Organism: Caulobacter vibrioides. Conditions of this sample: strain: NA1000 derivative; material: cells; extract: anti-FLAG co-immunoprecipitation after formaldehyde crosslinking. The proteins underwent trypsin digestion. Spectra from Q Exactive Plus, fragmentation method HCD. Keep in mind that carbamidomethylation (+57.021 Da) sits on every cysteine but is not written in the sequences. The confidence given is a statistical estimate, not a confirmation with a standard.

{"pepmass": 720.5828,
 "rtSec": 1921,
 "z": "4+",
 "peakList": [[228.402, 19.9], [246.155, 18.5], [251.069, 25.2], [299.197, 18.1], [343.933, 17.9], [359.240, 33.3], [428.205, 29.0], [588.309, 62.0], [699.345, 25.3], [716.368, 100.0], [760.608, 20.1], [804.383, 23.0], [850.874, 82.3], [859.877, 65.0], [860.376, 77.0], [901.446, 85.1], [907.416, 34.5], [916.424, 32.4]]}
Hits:
1. EAWADHHLGDRDSLDLM[Oxidation]GQQNDLAR (prob. 90%)
Chemical formula: C119H183N39O43S; Monoisotopic mass: 2878.3053 Da; Error: -1.1 ppm; Share of listed intensity explained: 80%; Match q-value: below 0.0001; Observed mass: 2878.302 Da
Explained peaks:
  246.155 y2+
  359.240 y3+
  588.309 y5+
  699.345 y6-NH3+
  716.368 y6+
  850.874 b15-H2O++
  859.877 b15++
  860.376 b15++ 13C
  901.446 y8+
  907.416 b16-H2O++
  916.424 b16++